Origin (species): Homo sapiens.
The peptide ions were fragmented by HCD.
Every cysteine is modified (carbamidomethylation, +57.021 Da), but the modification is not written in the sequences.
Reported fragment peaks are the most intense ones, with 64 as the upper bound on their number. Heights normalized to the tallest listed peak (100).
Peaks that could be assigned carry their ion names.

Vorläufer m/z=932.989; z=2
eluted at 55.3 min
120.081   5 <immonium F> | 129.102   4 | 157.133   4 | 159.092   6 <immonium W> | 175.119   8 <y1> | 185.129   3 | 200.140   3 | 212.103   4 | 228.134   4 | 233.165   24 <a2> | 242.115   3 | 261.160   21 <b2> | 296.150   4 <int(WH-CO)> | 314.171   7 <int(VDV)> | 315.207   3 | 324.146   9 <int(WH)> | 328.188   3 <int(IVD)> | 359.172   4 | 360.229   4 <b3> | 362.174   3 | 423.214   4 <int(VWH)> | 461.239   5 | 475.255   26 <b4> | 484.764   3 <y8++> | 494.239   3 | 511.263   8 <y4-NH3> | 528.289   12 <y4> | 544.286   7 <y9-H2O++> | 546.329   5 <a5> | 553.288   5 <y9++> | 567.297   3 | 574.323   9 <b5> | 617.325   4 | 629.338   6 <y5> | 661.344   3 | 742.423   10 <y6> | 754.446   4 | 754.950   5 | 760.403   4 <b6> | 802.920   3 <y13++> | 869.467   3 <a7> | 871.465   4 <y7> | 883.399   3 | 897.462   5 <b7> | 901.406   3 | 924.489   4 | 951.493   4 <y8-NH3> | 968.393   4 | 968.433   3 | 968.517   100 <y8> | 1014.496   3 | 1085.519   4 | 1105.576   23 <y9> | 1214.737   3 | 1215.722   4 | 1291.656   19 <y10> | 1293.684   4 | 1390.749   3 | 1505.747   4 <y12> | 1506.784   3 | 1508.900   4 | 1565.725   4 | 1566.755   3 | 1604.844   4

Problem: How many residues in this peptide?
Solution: 15 amino acid residues.

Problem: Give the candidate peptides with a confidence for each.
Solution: FIVDVWHPELTPQQR (99%)

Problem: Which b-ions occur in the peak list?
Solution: b2, b3, b4, b5, b6 and b7.

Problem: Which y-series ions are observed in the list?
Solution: y1, y4, y5, y6, y7, y8, y9, y10, y12 and y13.